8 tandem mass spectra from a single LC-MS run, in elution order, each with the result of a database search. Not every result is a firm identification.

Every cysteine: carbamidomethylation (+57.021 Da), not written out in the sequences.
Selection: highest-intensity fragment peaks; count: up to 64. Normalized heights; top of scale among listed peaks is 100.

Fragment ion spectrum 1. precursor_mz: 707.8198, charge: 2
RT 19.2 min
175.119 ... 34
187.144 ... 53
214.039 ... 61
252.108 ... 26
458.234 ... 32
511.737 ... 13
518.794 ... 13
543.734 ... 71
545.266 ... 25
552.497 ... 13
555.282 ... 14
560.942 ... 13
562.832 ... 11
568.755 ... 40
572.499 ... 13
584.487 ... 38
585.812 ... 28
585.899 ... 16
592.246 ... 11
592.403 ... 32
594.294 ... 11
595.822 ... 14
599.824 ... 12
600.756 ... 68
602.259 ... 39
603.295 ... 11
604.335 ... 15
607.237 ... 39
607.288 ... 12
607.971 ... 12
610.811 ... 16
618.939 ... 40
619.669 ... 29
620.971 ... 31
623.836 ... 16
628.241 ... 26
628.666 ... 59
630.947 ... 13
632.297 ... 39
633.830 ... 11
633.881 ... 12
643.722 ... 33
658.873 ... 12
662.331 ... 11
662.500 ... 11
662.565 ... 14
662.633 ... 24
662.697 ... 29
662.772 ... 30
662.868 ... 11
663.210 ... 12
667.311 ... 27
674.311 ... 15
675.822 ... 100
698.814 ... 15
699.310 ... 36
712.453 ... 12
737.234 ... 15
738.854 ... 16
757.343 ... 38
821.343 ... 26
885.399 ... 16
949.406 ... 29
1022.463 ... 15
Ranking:
* TINHQM(ox)ESPGER [very strong]
Peak assignments: {"y_1+": 175.119, "a_2+": 187.144, "y_4+": 458.234, "y_9-CH4SO++": 511.737, "y_9++": 543.734, "y_5+": 545.266, "y_10-CH4SO++": 568.755, "y_10-NH3++": 592.246, "b_5+": 594.294, "y_10++": 600.756, "y_6+": 674.311, "prec-CH4SO++": 675.822, "prec-H2O++": 698.814, "prec-NH3++": 699.310, "y_7-CH4SO+": 757.343, "y_7+": 821.343, "y_8-CH4SO+": 885.399, "y_8+": 949.406, "y_9-CH4SO+": 1022.463}

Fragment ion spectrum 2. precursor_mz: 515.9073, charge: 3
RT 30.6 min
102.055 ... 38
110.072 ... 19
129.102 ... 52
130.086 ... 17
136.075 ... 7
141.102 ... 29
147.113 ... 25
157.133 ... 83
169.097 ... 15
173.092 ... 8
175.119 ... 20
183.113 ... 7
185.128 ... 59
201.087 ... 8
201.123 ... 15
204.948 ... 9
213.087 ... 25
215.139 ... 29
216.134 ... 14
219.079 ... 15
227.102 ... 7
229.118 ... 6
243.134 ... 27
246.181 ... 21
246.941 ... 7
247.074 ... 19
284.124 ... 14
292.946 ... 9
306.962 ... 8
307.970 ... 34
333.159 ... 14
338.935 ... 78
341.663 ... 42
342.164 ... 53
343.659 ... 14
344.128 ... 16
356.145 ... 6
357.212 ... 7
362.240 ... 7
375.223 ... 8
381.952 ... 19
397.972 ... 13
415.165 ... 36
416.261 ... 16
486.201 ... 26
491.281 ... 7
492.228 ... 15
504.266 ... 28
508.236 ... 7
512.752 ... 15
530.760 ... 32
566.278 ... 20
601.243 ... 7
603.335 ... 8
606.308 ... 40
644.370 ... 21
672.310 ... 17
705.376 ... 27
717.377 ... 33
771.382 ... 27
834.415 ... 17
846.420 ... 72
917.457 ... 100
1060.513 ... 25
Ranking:
* APDMAPEEVDESKK [very strong]
Peak assignments: {"immonium E": 102.055, "y_1-H2O+": 129.102, "y_1-NH3+": 130.086, "a_2+": 141.102, "y_1+": 147.113, "b_2+": 169.097, "b_3+": 284.124, "int(PDM)": 344.128, "int(PEE)": 356.145, "y_3+": 362.240, "b_4+": 415.165, "b_5+": 486.201, "y_4+": 491.281, "y_13+++": 492.228, "y_9++": 530.760, "y_10++": 566.278, "y_5+": 606.308, "y_6+": 705.376, "y_7+": 834.415, "y_9+": 1060.513}
Probable second peptide in the scan: IAENVEEVK, 2+, precursor 515.77. Ions: b_2+ 185.128, y_2+ 246.181, y_3+ 375.223, y_4+ 504.266, y_5+ 603.335, y_6+ 717.377, y_7+ 846.420, y_8+ 917.457

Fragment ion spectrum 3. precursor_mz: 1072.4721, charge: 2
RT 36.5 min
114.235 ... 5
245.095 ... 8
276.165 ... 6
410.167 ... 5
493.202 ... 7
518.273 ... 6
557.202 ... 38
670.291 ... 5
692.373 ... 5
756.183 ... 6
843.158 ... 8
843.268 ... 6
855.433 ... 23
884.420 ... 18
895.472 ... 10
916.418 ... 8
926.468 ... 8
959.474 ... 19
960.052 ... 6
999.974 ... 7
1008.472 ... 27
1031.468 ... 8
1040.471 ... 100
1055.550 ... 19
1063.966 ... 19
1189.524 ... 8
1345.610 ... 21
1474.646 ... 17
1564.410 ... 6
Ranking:
* (pyro)-QGGSPM(ox)IEGVDDAKEM(ox)AHTR [strong]
Peak assignments: {"y_2+": 276.165, "b_5+": 410.167, "b_6-CH4SO+": 493.202, "b_6+": 557.202, "b_7+": 670.291, "y_16-CH4SO++": 884.420, "y_8-CH4SO+": 895.472, "y_16++": 916.418, "y_8+": 959.474, "prec-CH4SO++": 1040.471, "prec-NH3++": 1063.966, "y_10+": 1189.524, "y_12+": 1345.610, "y_13+": 1474.646}

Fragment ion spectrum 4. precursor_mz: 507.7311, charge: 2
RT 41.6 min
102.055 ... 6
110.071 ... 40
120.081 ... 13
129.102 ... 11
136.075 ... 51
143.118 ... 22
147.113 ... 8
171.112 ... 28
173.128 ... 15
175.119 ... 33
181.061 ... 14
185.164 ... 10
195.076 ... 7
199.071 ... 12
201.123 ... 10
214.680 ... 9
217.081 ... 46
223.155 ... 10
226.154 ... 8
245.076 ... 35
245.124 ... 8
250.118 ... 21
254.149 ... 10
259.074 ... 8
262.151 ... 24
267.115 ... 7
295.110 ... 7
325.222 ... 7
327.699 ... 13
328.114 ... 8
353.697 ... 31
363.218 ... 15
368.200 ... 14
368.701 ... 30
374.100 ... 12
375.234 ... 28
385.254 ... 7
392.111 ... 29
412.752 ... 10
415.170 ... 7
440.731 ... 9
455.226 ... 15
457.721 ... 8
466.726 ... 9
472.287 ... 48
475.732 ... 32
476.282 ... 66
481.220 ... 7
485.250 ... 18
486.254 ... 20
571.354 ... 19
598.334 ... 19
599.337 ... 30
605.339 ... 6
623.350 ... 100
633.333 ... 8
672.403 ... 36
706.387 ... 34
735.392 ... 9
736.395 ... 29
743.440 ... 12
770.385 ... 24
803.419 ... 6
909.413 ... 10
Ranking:
* DEM(ox)FTLSR [very strong]
Peak assignments: {"immonium E": 102.055, "immonium F": 120.081, "y_1+": 175.119, "a_2+": 217.081, "b_2+": 245.076, "y_2-NH3+": 245.124, "y_2+": 262.151, "b_3-CH4SO+": 328.114, "b_3-H2O+": 374.100, "y_3+": 375.234, "b_3+": 392.111, "prec-CH4SO++": 475.732, "y_4+": 476.282, "y_5-H2O+": 605.339, "y_5+": 623.350, "y_6-CH4SO+": 706.387, "y_6+": 770.385}

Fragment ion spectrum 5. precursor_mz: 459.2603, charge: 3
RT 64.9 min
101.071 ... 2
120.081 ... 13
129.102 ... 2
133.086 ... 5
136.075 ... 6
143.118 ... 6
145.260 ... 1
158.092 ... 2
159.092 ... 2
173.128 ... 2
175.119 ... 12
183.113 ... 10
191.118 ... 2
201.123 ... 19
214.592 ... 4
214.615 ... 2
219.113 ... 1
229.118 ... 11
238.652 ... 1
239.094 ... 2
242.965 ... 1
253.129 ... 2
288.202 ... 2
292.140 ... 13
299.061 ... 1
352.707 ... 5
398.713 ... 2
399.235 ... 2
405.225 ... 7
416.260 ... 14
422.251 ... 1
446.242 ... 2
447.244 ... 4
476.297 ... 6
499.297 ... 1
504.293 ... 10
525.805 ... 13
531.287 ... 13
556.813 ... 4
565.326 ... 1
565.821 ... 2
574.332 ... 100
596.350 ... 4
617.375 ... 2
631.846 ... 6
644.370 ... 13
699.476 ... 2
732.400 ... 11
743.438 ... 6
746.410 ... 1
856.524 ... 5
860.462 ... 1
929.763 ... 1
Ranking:
* LDPKTGELPHLR [strong]
Peak assignments: {"y_1-NH3+": 158.092, "y_1+": 175.119, "a_2+": 201.123, "b_2+": 229.118, "y_2+": 288.202, "y_9++": 525.805, "y_10-H2O++": 565.326, "y_10-NH3++": 565.821, "y_10++": 574.332, "y_11++": 631.846}

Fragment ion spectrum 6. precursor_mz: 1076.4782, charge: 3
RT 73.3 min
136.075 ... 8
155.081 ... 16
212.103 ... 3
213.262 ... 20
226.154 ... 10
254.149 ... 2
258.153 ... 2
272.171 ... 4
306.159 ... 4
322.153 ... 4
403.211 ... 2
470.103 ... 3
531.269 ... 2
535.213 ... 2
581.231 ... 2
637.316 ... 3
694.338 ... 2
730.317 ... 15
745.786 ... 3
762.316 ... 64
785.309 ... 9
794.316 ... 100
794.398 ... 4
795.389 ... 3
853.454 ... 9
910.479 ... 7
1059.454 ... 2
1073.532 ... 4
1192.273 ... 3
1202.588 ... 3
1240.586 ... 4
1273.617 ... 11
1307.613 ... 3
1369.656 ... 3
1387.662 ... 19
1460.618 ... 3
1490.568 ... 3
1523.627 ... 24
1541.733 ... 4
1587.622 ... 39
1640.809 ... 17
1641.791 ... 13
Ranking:
* FPPLGGGGGIGYEANPGVPPATM(ox)SGSMMGSDM(ox)R [very weak]
* FPPLGGGGGIGYEANPGVPPATMSGSMM(ox)GSDM(ox)R [very weak]
* FPPLGGGGGIGYEANPGVPPATMSGSM(ox)MGSDM(ox)R [very weak]
* FPPLGGGGGIGYEANPGVPPATM(ox)SGSMM(ox)GSDMR [very weak]
Too few site-determining ions to place the modification firmly.
Peak assignments, assuming the first: {"immonium Y": 136.075, "int(PG)": 155.081, "int(NP)": 212.103, "int(PGV)": 254.149, "y_2-CH4SO+": 258.153, "y_2+": 322.153, "y_5+": 581.231, "y_14++": 745.786, "y_15-CH4SO++": 762.316, "y_15-H2O++": 785.309, "y_15++": 794.316, "b_10+": 853.454, "b_11+": 910.479, "b_12+": 1073.532, "b_13+": 1202.588, "b_14+": 1273.617, "b_15-H2O+": 1369.656, "b_15+": 1387.662, "y_14+": 1490.568, "y_15-CH4SO+": 1523.627, "b_17+": 1541.733, "y_15+": 1587.622, "b_18+": 1640.809}

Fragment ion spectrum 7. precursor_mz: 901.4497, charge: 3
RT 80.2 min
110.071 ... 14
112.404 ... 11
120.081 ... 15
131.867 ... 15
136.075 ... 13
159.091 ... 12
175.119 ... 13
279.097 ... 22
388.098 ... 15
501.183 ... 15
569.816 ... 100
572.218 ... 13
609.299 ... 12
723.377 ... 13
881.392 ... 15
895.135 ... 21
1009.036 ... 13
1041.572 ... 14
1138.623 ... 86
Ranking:
* TGSEPSPPQGGGSLGPSAPPEEIWVLR [weak]
Peak assignments: {"immonium W": 159.091, "y_1+": 175.119, "y_9++": 569.816, "b_9+": 881.392, "y_8+": 1041.572, "y_9+": 1138.623}

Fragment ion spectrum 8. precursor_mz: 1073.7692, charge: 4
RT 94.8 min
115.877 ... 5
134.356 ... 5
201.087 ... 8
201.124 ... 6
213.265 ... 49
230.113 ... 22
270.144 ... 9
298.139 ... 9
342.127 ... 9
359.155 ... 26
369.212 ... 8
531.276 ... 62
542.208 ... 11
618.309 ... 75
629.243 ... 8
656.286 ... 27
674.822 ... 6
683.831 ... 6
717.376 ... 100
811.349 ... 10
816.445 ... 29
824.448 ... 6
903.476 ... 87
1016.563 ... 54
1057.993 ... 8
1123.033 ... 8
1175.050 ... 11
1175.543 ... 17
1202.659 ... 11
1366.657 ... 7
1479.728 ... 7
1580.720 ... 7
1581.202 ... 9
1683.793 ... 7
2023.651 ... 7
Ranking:
* TQEPAEPQKDELLGFTDQSFSPEDAESLSVLSVVSPDTAK [strong]
Peak assignments: {"int(AE)": 201.087, "y_2-NH3+": 201.124, "b_2+": 230.113, "int(EPA)": 298.139, "b_3-NH3+": 342.127, "b_3+": 359.155, "y_5+": 531.276, "int(PEDAE)": 542.208, "y_6+": 618.309, "int(PEDAES)": 629.243, "b_6+": 656.286, "b_12-H2O++": 674.822, "b_12++": 683.831, "y_7+": 717.376, "y_8+": 816.445, "y_9+": 903.476, "y_10+": 1016.563, "b_19++": 1057.993, "b_21++": 1175.050, "b_21++ isotope": 1175.543, "y_12+": 1202.659, "b_12+": 1366.657, "b_13+": 1479.728, "b_29-NH3++": 1580.720}

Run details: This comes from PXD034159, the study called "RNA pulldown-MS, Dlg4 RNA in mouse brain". Source species: Mus musculus. Sample conditions: material: brain lysate; extract: RNA pulldown eluate (biotin elution). Cleaved with trypsin. Instrument for these spectra: Q Exactive HF.